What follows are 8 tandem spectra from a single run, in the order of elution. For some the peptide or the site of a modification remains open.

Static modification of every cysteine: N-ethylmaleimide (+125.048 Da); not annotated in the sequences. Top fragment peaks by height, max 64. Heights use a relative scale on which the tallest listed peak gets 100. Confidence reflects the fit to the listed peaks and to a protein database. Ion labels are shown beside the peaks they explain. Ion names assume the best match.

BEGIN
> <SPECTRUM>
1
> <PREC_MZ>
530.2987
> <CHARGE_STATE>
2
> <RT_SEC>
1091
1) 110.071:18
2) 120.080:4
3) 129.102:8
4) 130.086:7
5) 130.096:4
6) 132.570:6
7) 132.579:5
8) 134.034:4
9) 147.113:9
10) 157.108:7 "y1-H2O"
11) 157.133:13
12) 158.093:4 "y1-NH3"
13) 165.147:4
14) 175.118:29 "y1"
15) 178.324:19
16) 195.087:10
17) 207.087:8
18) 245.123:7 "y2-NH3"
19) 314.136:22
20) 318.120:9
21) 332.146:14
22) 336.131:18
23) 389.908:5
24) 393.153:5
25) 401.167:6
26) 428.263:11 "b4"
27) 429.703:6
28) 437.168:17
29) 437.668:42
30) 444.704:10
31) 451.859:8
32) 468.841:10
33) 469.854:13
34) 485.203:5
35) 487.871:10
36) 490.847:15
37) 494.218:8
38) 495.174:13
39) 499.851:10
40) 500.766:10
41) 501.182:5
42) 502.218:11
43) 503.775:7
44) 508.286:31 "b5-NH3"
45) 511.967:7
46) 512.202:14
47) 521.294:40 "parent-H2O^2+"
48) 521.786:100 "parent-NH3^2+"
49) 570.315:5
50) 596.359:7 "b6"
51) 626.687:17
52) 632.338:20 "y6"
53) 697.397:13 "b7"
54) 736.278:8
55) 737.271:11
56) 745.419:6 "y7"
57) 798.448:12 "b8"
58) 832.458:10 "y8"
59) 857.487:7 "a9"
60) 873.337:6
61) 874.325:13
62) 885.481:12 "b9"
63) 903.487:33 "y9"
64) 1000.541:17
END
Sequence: RASLPATTSR
Certainty: almost certain

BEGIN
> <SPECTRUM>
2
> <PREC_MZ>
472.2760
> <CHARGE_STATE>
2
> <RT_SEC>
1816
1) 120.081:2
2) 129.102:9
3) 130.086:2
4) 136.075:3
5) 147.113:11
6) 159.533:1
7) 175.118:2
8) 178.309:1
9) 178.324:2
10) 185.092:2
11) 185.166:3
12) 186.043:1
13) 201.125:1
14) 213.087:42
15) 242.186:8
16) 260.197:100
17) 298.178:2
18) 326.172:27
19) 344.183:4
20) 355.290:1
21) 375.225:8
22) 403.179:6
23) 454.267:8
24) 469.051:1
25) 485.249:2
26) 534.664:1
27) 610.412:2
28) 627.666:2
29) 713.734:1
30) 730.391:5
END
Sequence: unassigned

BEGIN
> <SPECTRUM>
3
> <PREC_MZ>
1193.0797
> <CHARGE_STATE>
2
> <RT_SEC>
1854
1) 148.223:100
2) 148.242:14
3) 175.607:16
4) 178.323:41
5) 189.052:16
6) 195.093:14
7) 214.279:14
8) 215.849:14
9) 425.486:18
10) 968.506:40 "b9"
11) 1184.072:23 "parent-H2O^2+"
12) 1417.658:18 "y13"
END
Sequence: LAFEPAEPLSSFQARMSSSSSR
Certainty: about even

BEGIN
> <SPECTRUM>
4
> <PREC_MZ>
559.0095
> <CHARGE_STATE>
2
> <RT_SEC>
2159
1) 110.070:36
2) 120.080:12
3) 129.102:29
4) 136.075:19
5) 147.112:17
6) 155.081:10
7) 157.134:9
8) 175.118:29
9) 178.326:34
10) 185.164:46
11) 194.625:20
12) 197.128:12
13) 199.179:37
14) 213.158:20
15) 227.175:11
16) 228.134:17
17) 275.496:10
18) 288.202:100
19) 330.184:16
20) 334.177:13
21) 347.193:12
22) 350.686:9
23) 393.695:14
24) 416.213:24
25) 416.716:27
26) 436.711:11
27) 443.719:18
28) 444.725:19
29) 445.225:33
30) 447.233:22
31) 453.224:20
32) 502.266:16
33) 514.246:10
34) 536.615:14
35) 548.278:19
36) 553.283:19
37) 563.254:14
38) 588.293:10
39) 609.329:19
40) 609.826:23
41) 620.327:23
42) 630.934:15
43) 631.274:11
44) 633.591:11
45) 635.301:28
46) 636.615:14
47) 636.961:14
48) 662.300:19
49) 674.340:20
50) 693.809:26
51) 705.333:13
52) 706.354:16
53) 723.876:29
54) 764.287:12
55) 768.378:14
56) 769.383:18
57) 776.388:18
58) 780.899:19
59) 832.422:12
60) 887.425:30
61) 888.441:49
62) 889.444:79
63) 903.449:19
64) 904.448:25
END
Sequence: no confident match

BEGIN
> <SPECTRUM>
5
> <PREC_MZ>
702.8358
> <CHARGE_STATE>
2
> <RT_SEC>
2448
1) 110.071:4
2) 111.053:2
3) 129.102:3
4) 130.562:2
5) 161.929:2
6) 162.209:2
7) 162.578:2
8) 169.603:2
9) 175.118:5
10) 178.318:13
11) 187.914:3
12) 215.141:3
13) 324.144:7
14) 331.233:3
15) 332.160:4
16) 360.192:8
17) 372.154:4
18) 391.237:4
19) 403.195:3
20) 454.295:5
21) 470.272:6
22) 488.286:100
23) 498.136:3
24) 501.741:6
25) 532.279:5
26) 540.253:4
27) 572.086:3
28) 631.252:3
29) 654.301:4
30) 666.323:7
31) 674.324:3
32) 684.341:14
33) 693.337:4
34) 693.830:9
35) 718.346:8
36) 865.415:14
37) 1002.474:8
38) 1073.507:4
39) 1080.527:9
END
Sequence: unknown

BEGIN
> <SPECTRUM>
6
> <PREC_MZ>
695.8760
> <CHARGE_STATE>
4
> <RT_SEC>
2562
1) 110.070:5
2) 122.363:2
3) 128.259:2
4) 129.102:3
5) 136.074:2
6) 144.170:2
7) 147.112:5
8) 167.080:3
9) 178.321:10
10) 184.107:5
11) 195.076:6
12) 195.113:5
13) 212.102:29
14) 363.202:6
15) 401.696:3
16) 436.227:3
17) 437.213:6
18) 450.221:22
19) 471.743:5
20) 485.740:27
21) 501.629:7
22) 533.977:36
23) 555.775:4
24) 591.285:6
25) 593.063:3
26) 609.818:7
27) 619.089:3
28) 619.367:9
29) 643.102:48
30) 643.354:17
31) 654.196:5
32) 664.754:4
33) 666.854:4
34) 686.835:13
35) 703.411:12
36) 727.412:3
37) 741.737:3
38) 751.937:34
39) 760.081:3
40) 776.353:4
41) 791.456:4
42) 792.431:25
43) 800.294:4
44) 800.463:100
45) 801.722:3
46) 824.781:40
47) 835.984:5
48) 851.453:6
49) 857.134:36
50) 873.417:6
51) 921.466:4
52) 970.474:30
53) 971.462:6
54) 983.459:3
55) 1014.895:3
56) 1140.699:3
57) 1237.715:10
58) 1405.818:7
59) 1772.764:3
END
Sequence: no reliable match

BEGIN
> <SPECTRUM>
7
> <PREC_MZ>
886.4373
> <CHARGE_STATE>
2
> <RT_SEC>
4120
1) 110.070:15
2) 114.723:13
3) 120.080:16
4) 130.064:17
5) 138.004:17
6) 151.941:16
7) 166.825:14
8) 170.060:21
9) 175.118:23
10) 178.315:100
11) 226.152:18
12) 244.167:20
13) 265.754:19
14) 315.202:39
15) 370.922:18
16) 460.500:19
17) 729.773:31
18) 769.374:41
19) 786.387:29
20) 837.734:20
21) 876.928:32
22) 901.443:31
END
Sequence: unassigned

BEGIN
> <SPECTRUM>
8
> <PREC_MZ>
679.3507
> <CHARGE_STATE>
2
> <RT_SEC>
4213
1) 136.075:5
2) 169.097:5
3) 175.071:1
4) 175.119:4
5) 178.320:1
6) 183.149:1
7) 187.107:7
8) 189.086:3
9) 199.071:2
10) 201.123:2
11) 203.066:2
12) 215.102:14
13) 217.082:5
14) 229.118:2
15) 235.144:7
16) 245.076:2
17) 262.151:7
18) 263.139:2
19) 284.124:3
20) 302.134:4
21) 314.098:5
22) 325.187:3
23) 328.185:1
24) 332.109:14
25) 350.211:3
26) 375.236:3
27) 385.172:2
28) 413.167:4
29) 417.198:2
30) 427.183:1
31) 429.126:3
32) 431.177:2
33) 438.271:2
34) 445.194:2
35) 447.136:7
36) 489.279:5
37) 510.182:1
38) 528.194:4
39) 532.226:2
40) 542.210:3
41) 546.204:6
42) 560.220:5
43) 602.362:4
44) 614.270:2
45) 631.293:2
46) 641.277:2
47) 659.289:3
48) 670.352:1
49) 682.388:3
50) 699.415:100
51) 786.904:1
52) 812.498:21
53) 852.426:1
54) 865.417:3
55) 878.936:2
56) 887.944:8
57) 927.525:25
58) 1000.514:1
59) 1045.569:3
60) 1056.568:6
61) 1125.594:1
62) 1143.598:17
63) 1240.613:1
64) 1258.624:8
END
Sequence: unassigned

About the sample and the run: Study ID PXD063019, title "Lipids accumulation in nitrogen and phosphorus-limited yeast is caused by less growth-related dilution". Species in the dataset: Yarrowia lipolytica and Rhodotorula toruloides. Recorded for this sample: strain: IFO0880; material: cells; method: label-free data-dependent acquisition, Orbitrap Fusion Lumos. Protease: trypsin. Fragment ions were generated by HCD.